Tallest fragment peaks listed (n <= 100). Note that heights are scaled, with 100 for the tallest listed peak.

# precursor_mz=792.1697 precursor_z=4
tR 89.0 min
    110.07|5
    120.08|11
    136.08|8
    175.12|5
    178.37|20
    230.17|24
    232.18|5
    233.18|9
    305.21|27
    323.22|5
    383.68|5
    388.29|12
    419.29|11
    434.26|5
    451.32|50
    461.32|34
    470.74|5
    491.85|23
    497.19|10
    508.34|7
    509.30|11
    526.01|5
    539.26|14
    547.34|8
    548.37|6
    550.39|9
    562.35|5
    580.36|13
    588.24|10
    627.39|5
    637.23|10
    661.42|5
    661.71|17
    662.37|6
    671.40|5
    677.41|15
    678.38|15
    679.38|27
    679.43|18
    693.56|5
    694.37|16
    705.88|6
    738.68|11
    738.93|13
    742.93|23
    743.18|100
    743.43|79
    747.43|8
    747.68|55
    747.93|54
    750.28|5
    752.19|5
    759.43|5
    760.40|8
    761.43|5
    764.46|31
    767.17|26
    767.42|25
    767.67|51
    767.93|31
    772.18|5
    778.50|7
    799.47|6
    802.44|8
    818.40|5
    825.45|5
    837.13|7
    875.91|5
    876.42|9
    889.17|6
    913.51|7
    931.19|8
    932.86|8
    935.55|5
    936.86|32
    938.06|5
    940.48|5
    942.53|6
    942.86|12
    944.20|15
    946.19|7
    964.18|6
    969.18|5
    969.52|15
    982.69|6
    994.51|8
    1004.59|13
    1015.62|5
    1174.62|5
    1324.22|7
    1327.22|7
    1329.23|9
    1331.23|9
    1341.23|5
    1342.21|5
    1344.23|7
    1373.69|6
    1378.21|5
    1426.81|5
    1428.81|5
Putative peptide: (tmtpro)-RPS(ph)ES(ph)DK(tmtpro)EEELDK(tmtpro)VK(tmtpro) (almost certain, 99%)
Precursor error: -0.5 ppm | Intensity explained: 20% | Bond coverage: 6 of 14 | From protein: A-kinase anchor protein 12 (Akap12, Q9WTQ5) | Protein positions: 611-625 | Taxon: Mus musculus
Annotation: y1 = 451.32, y2 = 550.39, y3 = 982.69, y3++ = 491.85, y8++ = 799.47, y9++ = 1015.62, y9+++ = 677.41, b1 = 461.32, y6-H2O++ = 661.42, b3-H3PO4 = 627.39, p-H3PO4++++ = 767.67, intact tag = 305.21, p-H3PO4++++ 13C = 767.93

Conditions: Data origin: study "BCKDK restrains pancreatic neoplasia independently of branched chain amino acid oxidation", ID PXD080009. The sample under study is from Mus musculus. Sample details: material: pancreas tissue; extract: phosphopeptide enrichment (Fe-NTA). Cleaved with trypsin. How were the spectra acquired? On Orbitrap Fusion Lumos, using HCD.